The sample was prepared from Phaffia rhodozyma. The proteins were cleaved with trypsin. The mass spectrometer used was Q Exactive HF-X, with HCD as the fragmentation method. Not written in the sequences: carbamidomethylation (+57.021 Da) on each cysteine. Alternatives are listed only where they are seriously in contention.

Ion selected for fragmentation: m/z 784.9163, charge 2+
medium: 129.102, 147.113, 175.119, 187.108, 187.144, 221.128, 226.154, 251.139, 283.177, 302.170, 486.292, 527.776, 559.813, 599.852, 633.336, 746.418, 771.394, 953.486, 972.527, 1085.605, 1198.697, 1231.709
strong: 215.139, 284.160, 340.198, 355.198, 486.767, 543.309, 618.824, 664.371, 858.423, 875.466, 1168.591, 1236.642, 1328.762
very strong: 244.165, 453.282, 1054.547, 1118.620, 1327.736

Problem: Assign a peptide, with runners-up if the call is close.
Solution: TLSVNPVSGSAMLHR (confidence 99%)

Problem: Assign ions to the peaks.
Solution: y10 at 1054.547; y8 at 858.423; b3-H2O at 284.160; y11 at 1168.591; b2 at 215.139; a2 at 187.144; y7 at 771.394; y10++ at 527.776; y1 at 175.119; b3 at 302.170

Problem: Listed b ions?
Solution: b2 and b3.